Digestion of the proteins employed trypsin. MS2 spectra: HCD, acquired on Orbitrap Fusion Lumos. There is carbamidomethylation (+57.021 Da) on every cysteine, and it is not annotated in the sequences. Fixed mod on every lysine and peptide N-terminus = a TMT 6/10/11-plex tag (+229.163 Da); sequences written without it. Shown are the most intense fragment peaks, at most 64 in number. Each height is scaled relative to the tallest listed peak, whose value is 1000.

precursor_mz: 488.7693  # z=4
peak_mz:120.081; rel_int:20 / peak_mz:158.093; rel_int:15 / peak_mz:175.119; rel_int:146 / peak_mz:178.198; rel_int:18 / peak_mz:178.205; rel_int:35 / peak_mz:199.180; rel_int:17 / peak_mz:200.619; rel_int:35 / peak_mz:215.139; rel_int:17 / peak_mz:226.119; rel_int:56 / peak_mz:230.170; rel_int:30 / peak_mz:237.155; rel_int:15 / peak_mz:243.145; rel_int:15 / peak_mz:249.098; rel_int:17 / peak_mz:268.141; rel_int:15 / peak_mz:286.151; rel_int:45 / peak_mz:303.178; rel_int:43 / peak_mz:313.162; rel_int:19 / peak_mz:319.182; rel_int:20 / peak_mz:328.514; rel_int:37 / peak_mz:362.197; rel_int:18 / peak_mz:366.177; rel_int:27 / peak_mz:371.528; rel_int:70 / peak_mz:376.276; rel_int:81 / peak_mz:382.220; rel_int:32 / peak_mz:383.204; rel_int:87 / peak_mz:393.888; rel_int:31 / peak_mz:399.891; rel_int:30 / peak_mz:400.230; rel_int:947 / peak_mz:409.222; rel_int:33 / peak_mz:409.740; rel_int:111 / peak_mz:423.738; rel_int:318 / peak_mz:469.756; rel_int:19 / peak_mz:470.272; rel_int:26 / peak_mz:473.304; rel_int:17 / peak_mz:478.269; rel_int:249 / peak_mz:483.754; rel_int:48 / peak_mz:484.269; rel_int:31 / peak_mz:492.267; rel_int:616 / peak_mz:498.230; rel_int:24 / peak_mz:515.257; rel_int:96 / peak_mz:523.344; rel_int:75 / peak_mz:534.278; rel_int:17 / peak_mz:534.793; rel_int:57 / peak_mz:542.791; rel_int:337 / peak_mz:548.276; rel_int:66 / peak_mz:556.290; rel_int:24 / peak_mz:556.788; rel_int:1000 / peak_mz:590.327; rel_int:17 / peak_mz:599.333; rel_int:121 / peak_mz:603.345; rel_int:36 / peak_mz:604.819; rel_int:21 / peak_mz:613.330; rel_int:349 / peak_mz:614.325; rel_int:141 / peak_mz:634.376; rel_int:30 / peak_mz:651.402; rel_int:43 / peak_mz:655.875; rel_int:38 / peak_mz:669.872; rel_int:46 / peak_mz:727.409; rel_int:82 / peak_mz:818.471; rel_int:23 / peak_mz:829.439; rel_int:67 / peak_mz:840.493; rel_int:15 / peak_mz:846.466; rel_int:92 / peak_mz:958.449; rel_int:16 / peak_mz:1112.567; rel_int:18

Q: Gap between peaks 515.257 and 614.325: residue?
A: For a gap of 99.068, the match is valine (V), with residue mass 99.068.

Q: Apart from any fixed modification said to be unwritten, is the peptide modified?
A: No reportable modification.

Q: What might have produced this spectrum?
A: SRFPEHELIVDPQR, 0.99

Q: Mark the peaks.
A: 556.788 [b7^2], 400.230 [y3], 492.267 [b6^2], 613.330 [b8^2], 423.738 [b5^2], 175.119 [y1], 614.325 [y5], 515.257 [y4], 846.466 [b5], 383.204 [y3-NH3], 727.409 [y6], 371.528 [b7^3], 829.439 [b5-NH3], 548.276 [b7-NH3^2], 226.119 [int PQ], 483.754 [b6-NH3^2], 669.872 [b9^2], 286.151 [y2-NH3], 303.178 [y2], 328.514 [b6^3], 603.345 [b3-NH3], 200.619 [y3^2], 409.222 [b8^3], 382.220 [y3-H2O], 484.269 [precursor-H2O^4], 230.170 [cleaved tag], 498.230 [y4-NH3], 818.471 [a5], 604.819 [b8-NH3^2], 120.081 [F immonium], 1112.567 [b7], 473.304 [b2], 840.493 [y7], 237.155 [b2^2], 158.093 [y1-NH3]

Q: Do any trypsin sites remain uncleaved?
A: The number of missed sites is 1: after R2.

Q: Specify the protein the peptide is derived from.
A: Hypoxia up-regulated protein 1 (Hyou1, Q9JKR6), residues 118 to 131.